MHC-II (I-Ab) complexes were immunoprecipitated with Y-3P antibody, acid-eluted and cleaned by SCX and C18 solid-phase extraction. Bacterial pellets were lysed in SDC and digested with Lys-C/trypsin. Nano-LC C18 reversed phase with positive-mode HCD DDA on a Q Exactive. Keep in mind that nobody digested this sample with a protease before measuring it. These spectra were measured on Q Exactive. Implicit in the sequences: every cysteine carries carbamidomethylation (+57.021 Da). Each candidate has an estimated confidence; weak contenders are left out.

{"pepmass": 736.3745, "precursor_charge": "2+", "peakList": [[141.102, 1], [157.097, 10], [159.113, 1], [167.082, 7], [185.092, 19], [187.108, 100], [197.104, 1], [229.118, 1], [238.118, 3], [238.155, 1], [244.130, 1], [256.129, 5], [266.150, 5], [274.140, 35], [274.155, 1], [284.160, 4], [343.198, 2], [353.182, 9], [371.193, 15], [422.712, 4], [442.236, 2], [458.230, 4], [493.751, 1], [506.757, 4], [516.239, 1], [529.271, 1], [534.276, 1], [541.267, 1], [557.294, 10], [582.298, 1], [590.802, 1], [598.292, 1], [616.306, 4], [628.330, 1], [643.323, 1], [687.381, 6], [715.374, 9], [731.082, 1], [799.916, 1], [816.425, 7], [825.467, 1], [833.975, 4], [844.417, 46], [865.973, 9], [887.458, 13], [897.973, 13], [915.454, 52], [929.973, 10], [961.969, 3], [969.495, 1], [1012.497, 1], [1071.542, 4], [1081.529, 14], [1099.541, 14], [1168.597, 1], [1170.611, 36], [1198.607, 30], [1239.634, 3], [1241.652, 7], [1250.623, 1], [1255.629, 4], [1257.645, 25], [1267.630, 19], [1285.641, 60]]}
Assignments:
m/z 187.108: y2
m/z 274.140: y3
m/z 557.294: y6
m/z 628.330: y7
m/z 529.271: b5
m/z 616.306: b6
m/z 715.374: b7
m/z 844.417: b8
m/z 422.712: b8++
m/z 915.454: b9
m/z 458.230: b9++
m/z 506.757: b10++
m/z 1099.541: b11
m/z 1198.607: b12
m/z 1285.641: b13
m/z 643.323: b13++
m/z 256.129: y3-H2O
m/z 197.104: b2-NH3
m/z 598.292: b6-H2O
m/z 1081.529: b11-H2O
m/z 541.267: b11-H2O++
m/z 590.802: b12-H2O++
m/z 1267.630: b13-H2O
m/z 687.381: a7
m/z 816.425: a8
m/z 887.458: a9
m/z 1071.542: a11
m/z 1170.611: a12
m/z 1257.645: a13
m/z 157.097: internal-PS-CO
m/z 167.082: internal-PS-H2O
m/z 185.092: internal-PS
m/z 229.118: internal-EV
m/z 266.150: internal-PSV-H2O
m/z 284.160: internal-PSV
m/z 371.193: internal-PSVS
Suggested sequence: GREVSSVEAPSVSPA, 0.99
PTMs: none
Elemental formula: C61H102N18O24
Explained intensity: 87%
Protein: Low-density lipoprotein receptor-related protein 12 (Lrp12, Q8BUJ9)
Location: 707-721
Residues whose order the peaks leave open: G1-S5, P14-A15